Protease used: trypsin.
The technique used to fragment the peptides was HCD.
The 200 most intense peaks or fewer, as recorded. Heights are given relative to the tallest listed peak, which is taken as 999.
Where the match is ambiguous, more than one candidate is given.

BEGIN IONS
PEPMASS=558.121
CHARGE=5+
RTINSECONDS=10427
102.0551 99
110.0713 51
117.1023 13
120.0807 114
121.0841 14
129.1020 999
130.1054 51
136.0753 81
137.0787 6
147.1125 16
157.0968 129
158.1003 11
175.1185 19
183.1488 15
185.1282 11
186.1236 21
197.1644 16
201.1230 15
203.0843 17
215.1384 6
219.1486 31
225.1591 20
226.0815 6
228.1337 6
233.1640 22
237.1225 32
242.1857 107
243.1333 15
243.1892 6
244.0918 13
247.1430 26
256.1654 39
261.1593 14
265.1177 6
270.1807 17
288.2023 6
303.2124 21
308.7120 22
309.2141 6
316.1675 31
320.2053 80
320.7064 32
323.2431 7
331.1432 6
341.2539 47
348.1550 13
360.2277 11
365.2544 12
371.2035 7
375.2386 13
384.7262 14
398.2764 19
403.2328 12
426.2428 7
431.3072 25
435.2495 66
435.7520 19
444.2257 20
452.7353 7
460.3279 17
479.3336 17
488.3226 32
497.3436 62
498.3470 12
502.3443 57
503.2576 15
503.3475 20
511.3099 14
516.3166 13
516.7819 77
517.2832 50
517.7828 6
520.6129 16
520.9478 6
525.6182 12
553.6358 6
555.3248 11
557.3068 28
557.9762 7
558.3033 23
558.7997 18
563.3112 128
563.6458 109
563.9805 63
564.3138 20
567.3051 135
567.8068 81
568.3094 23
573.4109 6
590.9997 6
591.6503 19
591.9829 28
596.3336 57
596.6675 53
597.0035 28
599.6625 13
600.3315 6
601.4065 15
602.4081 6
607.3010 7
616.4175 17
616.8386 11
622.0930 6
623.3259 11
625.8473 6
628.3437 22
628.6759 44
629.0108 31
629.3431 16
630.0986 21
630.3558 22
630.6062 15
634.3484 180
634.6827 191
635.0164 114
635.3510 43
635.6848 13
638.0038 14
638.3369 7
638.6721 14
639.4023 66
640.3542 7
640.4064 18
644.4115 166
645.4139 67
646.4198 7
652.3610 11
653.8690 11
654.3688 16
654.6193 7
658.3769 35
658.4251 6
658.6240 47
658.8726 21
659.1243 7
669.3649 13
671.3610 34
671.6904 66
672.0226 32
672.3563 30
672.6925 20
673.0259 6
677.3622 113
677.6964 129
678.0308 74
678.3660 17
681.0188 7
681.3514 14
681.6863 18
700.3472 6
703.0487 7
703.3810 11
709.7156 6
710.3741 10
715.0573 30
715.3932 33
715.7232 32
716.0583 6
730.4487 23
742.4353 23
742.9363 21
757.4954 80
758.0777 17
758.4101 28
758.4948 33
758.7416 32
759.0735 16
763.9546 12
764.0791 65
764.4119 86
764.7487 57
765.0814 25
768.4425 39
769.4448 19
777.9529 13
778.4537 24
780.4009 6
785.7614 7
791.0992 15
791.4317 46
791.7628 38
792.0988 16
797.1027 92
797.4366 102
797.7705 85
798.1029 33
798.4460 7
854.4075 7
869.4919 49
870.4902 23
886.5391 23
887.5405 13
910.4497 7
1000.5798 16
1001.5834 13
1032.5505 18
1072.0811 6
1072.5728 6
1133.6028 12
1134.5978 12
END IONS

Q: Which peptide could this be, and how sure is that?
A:
1. GVLKVFLENVIRDAVTYTEHAKRK - very strong, 99%

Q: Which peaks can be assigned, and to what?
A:
mz,ion
129.1020,a2
634.6827,y16+++ M+1
634.3484,y16+++
644.4115,b6
567.3051,y9++
157.0968,b2
677.6964,y17+++ M+1
563.3112,y14+++
120.0807,F immonium
635.0164,y16+++ M+2
677.3622,y17+++
563.6458,y14+++ M+1
242.1857,a3
797.4366,y20+++ M+1
102.0551,E immonium
797.1027,y20+++
764.4119,y19+++ M+1
797.7705,y20+++ M+2
136.0753,Y immonium
567.8068,y9++ M+1
757.4954,b7
320.2053,y5++
516.7819,y8++
678.0308,y17+++ M+2
645.4139,b6 M+1
639.4023,y5
435.2495,y7++
764.0791,y19+++
563.9805,y14+++ M+2
497.3436,b5
764.7487,y19+++ M+2
596.3336,y15+++
502.3443,y4
596.6675,y15+++ M+1
110.0713,H immonium
130.1054,a2 M+1
517.2832,y8++ M+1
869.4919,y7
341.2539,internal-VLK
635.3510,y16+++ M+3
768.4425,y6
715.3932,y18+++ M+1
798.1029,y20+++ M+3
758.4948,b7 M+1
488.3226,internal-LKVF
237.1225,internal-TY-CO
715.7232,y18+++ M+2
320.7064,y5++ M+1
219.1486,internal-VF-CO
715.0573,y18+++
597.0035,y15+++ M+2
247.1430,internal-VF
431.3072,y3
765.0814,y19+++ M+3
886.5391,b8
742.4353,b13++
568.3094,y9++ M+2
870.4902,y7 M+1
233.1640,internal-FL-CO
742.9363,b13++ M+1
303.2124,y2
564.3138,y14+++ M+3
503.3475,y4 M+1
398.2764,b4
435.7520,y7++ M+1
769.4448,y6 M+1
640.4064,y5 M+1
1032.5505,y8
270.1807,b3
616.4175,a6
678.3660,y17+++ M+3
479.3336,b5-H2O
1000.5798,b9
147.1125,y1
243.1333,internal-LE
201.1230,internal-VT
121.0841,F immonium M+1
384.7262,y6++
261.1593,internal-FL
375.2386,internal-KVF
887.5405,b8 M+1
244.0918,internal-EN
1001.5834,b9 M+1
777.9529,b14++
1134.5978,b20-NH3++
525.6182,y13+++
1133.6028,y9
498.3470,b5 M+1
158.1003,b2 M+1
616.8386,y10++
360.2277,internal-VFL
652.3610,y11++
426.2428,y7-H2O++
646.4198,b6 M+2
226.0815,internal-EN-H2O
243.1892,a3 M+1
215.1384,internal-LE-CO
137.0787,Y immonium M+1
517.7828,y8++ M+2
265.1177,internal-TY
1072.0811,y18++
716.0583,y18+++ M+3

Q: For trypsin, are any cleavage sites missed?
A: After K4, R12, K22 and R23; 4 in total.

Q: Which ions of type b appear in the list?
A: b2, b3, b4, b5, b6, b7, b8, b9, b13 and b14.

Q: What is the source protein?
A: Histone H4 (H4C1, P62805), residues 57 to 80.